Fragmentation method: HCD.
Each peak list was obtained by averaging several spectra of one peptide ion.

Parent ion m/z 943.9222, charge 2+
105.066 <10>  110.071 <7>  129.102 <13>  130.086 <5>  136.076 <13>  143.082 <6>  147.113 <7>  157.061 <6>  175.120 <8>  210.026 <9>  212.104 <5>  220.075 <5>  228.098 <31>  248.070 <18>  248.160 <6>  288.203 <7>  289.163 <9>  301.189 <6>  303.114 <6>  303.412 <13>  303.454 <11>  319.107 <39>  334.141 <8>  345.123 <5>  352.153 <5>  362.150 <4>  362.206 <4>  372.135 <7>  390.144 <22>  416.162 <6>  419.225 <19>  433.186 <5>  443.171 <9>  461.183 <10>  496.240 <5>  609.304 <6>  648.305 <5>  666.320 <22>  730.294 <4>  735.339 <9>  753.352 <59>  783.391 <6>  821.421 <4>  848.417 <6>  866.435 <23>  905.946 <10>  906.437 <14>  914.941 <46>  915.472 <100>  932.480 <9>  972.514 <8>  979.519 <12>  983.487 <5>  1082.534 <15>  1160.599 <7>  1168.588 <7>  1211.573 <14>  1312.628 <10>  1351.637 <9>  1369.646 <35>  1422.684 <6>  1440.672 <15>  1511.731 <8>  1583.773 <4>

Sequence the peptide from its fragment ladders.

Precursor m/z = 943.9222, charge = 2+, neutral mass = 1885.830 Da.

y ladder, starting at 19.018 for water plus a proton, read from the C-terminus:
y1 147.113: +128.095 = K
y2 248.160: +101.047 = T
y3 362.206: +114.046 = N
y4 419.225: +57.019 = G
y5 609.304: +190.079 = W(+3.99)
y6 666.320: +57.016 = G
y7 753.352: +87.032 = S
y8 866.435: +113.083 = L/I
y9 979.519: +113.084 = L/I
y 1369.646: +390.127 = an unassigned stretch
Subtracting the last y ion from MH+: 517.19 = an unassigned stretch

Series: b; read from: N-terminus; start: a proton (1.007):
b 248.070: +247.063 = an unassigned stretch
b 319.107: +71.037 = A
b 390.144: +71.037 = A
b 461.183: +71.039 = A

Between the cleavages of b 461.183 and y 1369.646, by the precursor mass: 57.02 = G

That gives [gap 247.063]AAAG[gap 390.127]LLSGW(kyn)GNTK; these steps do not settle the rest. Mass does not tell L from I, so L stands for either.

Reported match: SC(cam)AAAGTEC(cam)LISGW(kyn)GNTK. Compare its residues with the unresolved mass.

Gap 247.063 -> SC(cam) (247.063)
Gap 390.127 -> TEC(cam) (390.121)
Calculated mass 1885.830 Da; observed 1885.830 Da.

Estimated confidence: confident, 99%
Ions assigned: 753.352: y7, 319.107: b3, 1369.646: y12, 866.435: y8, 390.144: b4, 666.320: y6, 419.225: y4, 248.070: b2, 129.102: y1-H2O, 979.519: y9, 461.183: b5, 735.339: y7-H2O, 443.171: b5-H2O, 1351.637: y12-H2O, 147.113: y1, 372.135: b4-H2O, 609.304: y5, 143.082: internal AA, 248.160: y2, 303.114: internal C(cam)AA, 848.417: y8-H2O, 433.186: a5, 130.086: y1-NH3, 648.305: y6-H2O, 220.075: a2, 362.206: y3, 362.150: a4